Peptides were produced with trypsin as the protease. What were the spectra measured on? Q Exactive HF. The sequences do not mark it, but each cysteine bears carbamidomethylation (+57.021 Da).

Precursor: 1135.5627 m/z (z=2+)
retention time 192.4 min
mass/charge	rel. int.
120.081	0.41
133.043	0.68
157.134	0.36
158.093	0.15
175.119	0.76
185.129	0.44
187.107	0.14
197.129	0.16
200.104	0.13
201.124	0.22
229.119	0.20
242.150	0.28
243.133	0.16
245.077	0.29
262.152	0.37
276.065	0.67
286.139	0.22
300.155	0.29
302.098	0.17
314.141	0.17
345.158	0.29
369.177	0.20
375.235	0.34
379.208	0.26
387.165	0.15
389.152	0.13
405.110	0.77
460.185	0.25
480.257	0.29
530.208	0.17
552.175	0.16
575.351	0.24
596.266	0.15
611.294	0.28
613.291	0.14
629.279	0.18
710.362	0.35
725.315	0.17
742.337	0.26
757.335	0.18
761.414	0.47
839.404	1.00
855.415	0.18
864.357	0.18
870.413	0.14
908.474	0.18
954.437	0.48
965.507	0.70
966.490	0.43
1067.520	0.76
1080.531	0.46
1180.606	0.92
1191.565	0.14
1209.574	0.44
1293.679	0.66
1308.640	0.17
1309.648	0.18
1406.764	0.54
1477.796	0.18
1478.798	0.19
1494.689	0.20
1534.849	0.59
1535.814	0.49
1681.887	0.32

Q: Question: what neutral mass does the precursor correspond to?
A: Computed: 2269.111 Da. Method: (m/z − 1.00728) × 2.

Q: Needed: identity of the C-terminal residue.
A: Arginine, i.e. R.

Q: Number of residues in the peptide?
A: Length: 20 residues.

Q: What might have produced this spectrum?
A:
  ALCDEFGALLIIDEVMTGFR | 0.99

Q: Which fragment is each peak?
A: 175.119 [y1 +R]; 379.208 [y3 +GF]; 480.257 [y4 +T]; 611.294 [y5 +M]; 710.362 [y6 +V]; 839.404 [y7 +E]; 954.437 [y8 +D]; 1067.520 [y9 +I]; 1180.606 [y10 +I]; 1293.679 [y11 +L]; 1406.764 [y12 +L]; 1477.796 [y13 +A]; 1534.849 [y14 +G]; 1681.887 [y15 +F]; 185.129 [b2 +AL]; 345.158 [b3 +C]; 460.185 [b4 +D]; 864.357 [b8]; 158.093 [y1-NH3]; 157.134 [a2]; 201.124 [ID-CO internal]; 229.119 [ID internal]; 242.150 [GAL internal]; 245.077 [DE internal]; 276.065 [CD internal]; 405.110 [CDE internal]; 552.175 [CDEF internal]; 120.081 [imm F]; 133.043 [imm C(cam)]; 1478.798 [y13 isotope]